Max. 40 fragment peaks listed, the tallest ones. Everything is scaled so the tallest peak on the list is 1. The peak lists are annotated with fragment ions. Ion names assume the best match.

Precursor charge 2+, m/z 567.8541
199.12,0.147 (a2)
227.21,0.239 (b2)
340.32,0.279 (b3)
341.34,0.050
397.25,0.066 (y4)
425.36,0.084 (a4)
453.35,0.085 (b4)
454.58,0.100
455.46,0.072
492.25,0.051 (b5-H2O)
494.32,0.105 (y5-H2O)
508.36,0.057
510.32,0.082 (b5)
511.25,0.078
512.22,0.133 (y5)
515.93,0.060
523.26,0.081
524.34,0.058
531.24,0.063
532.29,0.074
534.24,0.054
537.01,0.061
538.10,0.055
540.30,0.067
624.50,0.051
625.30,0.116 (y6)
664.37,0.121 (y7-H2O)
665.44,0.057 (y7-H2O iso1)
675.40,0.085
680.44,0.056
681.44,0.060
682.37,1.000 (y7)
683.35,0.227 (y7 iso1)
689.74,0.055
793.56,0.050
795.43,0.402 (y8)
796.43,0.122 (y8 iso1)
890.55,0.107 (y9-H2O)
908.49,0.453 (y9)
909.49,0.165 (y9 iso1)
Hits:
- ILLLGLDNAGK[Label:13C(6)15N(2)] 0.50
- ILILGLDNAGK[Label:13C(6)15N(2)] 0.50
Leucine and isoleucine cannot be told apart here.
Observed mass: 1133.694 Da

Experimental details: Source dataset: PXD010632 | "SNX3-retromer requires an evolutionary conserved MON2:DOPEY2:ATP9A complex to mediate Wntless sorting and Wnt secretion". Sample: Homo sapiens. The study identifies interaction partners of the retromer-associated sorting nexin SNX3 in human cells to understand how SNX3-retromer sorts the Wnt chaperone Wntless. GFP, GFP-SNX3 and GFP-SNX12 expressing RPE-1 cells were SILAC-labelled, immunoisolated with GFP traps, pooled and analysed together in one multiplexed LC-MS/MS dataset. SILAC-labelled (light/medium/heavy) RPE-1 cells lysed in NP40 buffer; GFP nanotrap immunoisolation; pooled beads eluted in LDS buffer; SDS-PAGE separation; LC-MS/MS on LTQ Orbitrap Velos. Experimental condition: strain: RPE-1; material: cell lysate; extract: GFP nanotrap immunoprecipitation; silac channels: GFP (light), GFP-SNX3 (medium), GFP-SNX12 (heavy). Digestion protease: trypsin. Tandem mass spectra were obtained on LTQ Orbitrap Velos by means of CID fragmentation. Fragment tolerance: 0.5 m/z.